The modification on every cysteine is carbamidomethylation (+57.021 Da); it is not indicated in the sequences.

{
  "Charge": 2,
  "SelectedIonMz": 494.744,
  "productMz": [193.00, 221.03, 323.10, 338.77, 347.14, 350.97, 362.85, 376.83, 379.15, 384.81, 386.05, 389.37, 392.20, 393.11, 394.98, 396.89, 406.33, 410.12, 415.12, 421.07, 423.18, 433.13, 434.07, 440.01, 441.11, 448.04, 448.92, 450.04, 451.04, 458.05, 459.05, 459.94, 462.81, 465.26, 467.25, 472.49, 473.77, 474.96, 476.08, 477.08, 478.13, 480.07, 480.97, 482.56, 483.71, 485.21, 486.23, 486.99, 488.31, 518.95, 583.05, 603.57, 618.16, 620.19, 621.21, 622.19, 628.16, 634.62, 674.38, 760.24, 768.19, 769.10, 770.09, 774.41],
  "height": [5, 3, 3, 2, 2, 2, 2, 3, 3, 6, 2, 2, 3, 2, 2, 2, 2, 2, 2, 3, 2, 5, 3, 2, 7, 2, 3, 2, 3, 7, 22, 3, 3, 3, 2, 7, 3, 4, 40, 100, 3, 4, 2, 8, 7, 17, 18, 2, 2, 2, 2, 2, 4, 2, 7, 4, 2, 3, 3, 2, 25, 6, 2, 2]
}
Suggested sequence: GYFDLM(+15.99)VK, probability 85%; else something unlisted, probability 15%
Elemental formula: C46H69N9O13S | Calculated monoisotopic mass: 987.4736 Da | Backbone bonds with an ion: 2 of 7 | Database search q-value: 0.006 | Protein: NADH-cytochrome b5 reductase (KP509_30G022700, A0A8T2R0T0) | Position in protein: 153-160 | Species: Ceratopteris richardii | Neutral mass: 987.473 Da
Marked peaks:
193.00	a2
221.03	b2
621.21	y5
768.19	y6
769.10	y6 isotope

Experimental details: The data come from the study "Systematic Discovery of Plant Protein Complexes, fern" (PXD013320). The sample under study is from Ceratopteris richardii. Sample details: run type: fraction series; material: frond extract; extract: native extract, size exclusion chromatography. The enzyme used for digestion was trypsin. Acquired on Orbitrap Fusion. Expect fragment mass errors of up to 0.5 m/z.